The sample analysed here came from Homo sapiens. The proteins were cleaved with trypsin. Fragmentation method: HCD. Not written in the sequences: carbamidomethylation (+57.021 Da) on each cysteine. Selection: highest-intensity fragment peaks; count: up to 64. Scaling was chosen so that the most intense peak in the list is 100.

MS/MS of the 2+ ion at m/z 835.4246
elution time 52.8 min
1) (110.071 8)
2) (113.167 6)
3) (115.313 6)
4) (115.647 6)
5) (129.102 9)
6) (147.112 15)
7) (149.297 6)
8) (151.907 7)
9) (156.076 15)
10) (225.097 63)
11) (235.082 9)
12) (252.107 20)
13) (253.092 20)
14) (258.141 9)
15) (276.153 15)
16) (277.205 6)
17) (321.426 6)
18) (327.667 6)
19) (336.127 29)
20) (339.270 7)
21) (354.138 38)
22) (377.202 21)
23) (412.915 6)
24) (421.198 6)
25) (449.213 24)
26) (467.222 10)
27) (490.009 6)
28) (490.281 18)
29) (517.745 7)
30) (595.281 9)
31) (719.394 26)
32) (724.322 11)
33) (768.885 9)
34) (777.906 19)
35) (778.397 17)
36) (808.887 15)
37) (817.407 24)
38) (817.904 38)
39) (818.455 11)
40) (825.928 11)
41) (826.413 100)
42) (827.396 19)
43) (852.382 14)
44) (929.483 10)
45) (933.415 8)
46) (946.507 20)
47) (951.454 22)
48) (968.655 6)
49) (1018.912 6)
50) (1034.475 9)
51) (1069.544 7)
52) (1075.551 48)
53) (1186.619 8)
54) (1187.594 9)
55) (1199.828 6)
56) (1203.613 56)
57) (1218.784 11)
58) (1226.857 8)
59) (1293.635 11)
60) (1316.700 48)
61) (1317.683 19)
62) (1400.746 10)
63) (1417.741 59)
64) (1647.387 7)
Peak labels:
ion	m/z
y1+	147.112
y2+	276.153
y3+	377.202
y4+	490.281
y6+	719.394
y7+	818.455
y8+	946.507
y9+	1075.551
y10+	1203.613
y11+	1316.700
y12+	1417.741
y13++	777.906
b2+	253.092
b3+	354.138
b4+	467.222
b5+	595.281
b6+	724.322
b7+	852.382
b8+	951.454
b11+	1293.635
y1-H2O+	129.102
y2-H2O+	258.141
y8-NH3+	929.483
b2-H2O+	235.082
b3-H2O+	336.127
b4-H2O+	449.213
b9-H2O+	1034.475
b9-H2O++	517.745
a2+	225.097
parent-H2O++	826.413
immonium H	110.071
Interpretation: N[Deamidated]HTLQEQVTQLTEK (secure)
Chemical formula: C70H116N20O27; Explained intensity: 69%; Bonds covered: 12 of 13; Observed mass: 1668.835 Da; Residues the ladder does not order: T9-Q10